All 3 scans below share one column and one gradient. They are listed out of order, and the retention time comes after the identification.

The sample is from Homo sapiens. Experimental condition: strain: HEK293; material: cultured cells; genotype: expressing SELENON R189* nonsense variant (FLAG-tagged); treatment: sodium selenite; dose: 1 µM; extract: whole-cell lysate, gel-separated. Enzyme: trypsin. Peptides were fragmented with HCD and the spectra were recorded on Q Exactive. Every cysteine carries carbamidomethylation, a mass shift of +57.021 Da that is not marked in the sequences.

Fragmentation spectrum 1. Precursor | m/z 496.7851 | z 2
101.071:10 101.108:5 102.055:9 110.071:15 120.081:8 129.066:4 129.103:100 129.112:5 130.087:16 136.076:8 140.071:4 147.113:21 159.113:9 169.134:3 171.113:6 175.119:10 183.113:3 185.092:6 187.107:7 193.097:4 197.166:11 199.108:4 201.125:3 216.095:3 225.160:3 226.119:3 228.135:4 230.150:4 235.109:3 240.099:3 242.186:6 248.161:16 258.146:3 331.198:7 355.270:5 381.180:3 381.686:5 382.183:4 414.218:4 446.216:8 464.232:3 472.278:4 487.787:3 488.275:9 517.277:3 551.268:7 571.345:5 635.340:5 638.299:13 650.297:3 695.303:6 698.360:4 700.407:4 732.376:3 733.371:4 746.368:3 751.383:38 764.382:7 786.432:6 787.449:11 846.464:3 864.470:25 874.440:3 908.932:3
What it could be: {"KLLSSSETK": 0.99}
Peaks accounted for:
129.103 → y1-H2O
751.383 → y7
864.470 → y8
147.113 → y1
130.087 → y1-NH3
248.161 → y2
638.299 → y6
488.275 → p-NH3++
102.055 → immonium E
551.268 → y5
242.186 → b2
355.270 → b3
101.108 → a1
230.150 → y2-H2O
733.371 → y7-H2O
464.232 → y4
846.464 → b8
225.160 → b2-NH3
RT: 18.8 min

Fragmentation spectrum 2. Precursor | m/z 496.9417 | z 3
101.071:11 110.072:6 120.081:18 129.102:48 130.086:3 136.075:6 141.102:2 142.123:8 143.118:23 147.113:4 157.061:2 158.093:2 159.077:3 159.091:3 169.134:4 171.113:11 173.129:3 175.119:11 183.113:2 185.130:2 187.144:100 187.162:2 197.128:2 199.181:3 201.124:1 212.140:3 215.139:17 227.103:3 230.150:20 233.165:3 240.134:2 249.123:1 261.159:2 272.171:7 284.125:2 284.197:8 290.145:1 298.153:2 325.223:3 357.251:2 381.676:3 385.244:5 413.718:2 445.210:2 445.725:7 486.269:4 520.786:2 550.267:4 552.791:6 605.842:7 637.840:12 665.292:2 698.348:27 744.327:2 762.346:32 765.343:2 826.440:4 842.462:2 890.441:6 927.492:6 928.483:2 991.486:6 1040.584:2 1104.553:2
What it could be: {"TIGILTKPDLM(ox)DR": 0.99}
Peaks accounted for:
187.144 → a2
762.346 → y6
698.348 → y6-CH4SO
143.118 → int IG-CO
230.150 → int TK
215.139 → b2
637.840 → y11++
175.119 → y1
171.113 → int IG
284.197 → int IGI
605.842 → y11-CH4SO++
445.725 → y7++
890.441 → y7
927.492 → y8-CH4SO
991.486 → y8
552.791 → y9++
385.244 → b4
550.267 → y4
826.440 → y7-CH4SO
486.269 → y4-CH4SO
381.676 → y6++
212.140 → int TK-H2O
197.128 → b2-H2O
665.292 → y5
357.251 → a4
158.093 → y1-NH3
290.145 → y2
RT: 27.6 min

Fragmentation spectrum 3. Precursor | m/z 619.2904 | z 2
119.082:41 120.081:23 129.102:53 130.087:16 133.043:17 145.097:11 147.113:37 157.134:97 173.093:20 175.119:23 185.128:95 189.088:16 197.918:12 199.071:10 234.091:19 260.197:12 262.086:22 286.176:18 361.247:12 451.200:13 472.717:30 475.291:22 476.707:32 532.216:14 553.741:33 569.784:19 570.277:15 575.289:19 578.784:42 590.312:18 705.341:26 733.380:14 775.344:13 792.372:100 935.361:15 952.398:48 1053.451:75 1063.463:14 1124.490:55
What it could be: {"IATCSDDNTLK": 0.99}
Peaks accounted for:
792.372 → y7
157.134 → a2
185.128 → b2
1053.451 → y9
1124.490 → y10
129.102 → y1-H2O
952.398 → y8
147.113 → y1
553.741 → y10-H2O++
476.707 → y8++
705.341 → y6
262.086 → int TC
475.291 → y4
173.093 → int AT
234.091 → int TC-CO
286.176 → b3
590.312 → y5
133.043 → immonium C(cam)
130.087 → y1-NH3
775.344 → y7-NH3
260.197 → y2
361.247 → y3
145.097 → int AT-CO
RT: 21.1 min